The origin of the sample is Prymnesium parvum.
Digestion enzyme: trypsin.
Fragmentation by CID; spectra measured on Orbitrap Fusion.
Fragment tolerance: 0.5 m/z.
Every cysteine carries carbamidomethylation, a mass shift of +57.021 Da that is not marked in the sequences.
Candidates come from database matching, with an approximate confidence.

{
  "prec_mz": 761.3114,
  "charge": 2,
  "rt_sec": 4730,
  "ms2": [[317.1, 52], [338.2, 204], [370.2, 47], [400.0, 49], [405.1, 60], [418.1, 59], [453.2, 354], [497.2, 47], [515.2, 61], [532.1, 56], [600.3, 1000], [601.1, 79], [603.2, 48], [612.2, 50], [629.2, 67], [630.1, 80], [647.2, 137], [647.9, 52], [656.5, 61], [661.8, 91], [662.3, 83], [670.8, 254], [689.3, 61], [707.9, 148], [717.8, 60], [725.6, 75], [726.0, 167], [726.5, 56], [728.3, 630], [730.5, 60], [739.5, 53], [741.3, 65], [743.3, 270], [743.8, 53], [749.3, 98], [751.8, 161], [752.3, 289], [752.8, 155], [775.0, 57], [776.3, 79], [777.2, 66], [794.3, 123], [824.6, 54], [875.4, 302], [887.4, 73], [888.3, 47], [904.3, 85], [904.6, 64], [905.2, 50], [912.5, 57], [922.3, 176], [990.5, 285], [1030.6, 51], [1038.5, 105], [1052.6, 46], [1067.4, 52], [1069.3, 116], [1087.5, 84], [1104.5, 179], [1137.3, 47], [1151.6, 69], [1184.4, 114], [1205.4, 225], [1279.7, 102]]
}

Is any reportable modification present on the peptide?
Nope.

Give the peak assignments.
317.1 (b4); 338.2 (y2); 418.1 (b5); 453.2 (y3); 515.2 (b6-NH3); 532.1 (b6); 600.3 (y4); 603.2 (y9++); 629.2 (b7-H2O); 630.1 (b7-NH3); 647.2 (b7); 670.8 (b12++); 689.3 (y11++); 717.8 (y12++); 728.3 (y5); 752.3 (precursor-H2O++); 776.3 (b8-H2O); 794.3 (b8); 875.4 (y6); 904.3 (b9-H2O); 922.3 (b9); 990.5 (y7); 1069.3 (b10); 1087.5 (y8-NH3); 1104.5 (y8); 1184.4 (b11); 1205.4 (y9)

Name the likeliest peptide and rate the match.
SGGDTNDFQFDRY (almost certain)